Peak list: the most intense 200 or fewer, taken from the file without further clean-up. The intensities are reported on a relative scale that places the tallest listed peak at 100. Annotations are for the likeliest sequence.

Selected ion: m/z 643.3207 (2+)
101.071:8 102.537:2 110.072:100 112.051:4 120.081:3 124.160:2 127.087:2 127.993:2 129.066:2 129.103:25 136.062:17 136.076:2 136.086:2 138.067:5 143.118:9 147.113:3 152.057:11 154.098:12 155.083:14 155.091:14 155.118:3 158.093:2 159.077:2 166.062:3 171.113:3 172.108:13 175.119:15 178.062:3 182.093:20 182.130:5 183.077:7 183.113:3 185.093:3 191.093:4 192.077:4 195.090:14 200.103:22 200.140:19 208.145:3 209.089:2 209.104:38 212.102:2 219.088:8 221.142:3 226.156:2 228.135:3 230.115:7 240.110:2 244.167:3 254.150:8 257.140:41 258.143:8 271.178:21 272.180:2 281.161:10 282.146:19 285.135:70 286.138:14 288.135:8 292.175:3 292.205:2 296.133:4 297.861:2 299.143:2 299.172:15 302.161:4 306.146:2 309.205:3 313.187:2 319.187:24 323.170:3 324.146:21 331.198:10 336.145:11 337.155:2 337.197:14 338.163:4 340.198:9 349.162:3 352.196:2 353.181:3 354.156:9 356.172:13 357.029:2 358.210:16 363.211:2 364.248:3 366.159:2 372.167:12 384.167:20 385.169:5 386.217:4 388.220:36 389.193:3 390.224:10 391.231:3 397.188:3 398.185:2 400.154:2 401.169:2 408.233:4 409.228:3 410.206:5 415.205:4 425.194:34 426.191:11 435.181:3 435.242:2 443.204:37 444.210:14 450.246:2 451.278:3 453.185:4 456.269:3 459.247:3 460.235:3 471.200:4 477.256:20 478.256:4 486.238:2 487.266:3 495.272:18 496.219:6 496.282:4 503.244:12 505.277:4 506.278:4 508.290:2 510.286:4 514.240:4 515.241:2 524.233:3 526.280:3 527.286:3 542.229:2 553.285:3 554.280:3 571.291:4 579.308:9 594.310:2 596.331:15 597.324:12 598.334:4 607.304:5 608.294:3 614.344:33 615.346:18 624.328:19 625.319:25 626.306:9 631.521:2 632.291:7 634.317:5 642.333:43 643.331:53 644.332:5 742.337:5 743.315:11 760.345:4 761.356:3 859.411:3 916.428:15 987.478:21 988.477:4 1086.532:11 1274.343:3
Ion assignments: 147.11 -> y1 | 331.20 -> y3 | 388.22 -> y4 | 503.24 -> y5 | 632.29 -> y6 | 760.35 -> y7 | 859.41 -> y8 | 916.43 -> y9 | 987.48 -> y10 | 1086.53 -> y11 | 200.10 -> b2 | 299.17 -> b3 | 129.10 -> y1-H2O | 313.19 -> y3-H2O | 742.34 -> y7-H2O | 743.32 -> y7-NH3 | 372.17 -> y7-NH3²⁺ | 182.09 -> b2-H2O | 183.08 -> b2-NH3 | 281.16 -> b3-H2O | 282.15 -> b3-NH3 | 352.20 -> b4-H2O | 353.18 -> b4-NH3 | 410.21 -> b5-NH3 | 508.29 -> b6-H2O | 101.07 -> a1 | 172.11 -> a2 | 271.18 -> a3 | 634.32 -> precursor-H2O²⁺ | 228.14 -> VAG internal | 272.18 -> a3 iso1 | 988.48 -> y10 iso1
Peptide: QAVAGVQEDGPSK
Certainty: 99%
Mods: none
Elemental formula: C53H88N16O21
Mass error: -3.2 ppm
Species: Neurospora crassa
Neutral mass: 1284.627 Da

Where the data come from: Derived from Neurospora crassa. Recorded for this sample: strain: FGSC 2489; genotype: wild type; medium: Vogel's salts, pre-grown on 2% sucrose; treatment: cellobiose; dose: 0.5%; time: 2 minute. The digesting enzyme was trypsin. The measurements were made on Q Exactive.